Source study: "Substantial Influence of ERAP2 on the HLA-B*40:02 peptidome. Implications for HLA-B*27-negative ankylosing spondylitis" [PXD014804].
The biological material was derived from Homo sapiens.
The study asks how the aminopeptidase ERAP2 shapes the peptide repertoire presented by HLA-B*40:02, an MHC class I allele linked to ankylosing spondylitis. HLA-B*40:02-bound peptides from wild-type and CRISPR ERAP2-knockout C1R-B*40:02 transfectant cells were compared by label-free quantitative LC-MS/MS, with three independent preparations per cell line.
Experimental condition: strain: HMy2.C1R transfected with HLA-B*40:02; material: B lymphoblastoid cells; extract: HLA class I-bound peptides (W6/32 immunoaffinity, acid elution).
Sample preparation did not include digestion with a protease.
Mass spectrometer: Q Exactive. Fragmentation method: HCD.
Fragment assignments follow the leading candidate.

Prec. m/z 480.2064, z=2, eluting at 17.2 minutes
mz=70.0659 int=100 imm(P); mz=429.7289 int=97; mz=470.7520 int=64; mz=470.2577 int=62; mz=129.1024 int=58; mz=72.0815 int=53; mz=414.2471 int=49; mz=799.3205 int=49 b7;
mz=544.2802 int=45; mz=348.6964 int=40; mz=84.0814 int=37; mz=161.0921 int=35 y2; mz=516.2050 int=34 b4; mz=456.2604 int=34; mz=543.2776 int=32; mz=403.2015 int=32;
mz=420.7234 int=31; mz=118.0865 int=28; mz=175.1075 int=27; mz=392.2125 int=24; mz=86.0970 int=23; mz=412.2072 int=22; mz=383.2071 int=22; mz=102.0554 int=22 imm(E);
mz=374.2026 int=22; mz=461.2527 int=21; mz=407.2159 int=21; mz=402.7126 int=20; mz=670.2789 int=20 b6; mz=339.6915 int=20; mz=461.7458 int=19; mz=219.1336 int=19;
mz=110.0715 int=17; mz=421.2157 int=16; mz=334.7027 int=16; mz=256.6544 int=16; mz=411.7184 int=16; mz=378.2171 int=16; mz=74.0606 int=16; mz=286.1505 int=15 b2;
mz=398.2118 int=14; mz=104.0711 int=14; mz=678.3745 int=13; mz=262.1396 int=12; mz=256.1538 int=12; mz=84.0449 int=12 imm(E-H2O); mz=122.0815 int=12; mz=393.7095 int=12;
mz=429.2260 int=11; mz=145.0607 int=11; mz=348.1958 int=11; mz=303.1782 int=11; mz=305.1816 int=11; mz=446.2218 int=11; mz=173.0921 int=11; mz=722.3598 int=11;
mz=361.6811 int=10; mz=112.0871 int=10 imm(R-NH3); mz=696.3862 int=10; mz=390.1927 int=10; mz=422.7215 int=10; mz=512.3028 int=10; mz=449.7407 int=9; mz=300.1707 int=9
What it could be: {"REDDPGEAA": "98%"}
Mods: none; Calculated monoisotopic mass: 958.3992 Da; Matched intensity: 19%; Bonds covered: 4 of 8; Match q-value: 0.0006; Species: Homo sapiens; Precursor neutral mass: 958.398 Da
Another precursor seems to contribute: REKPPSSGV/2 at m/z 478.76, with 118.0865 y1 | 175.1075 y2 | 262.1396 y3 | 414.2471 b3 | 446.2218 y5 | 543.2776 y6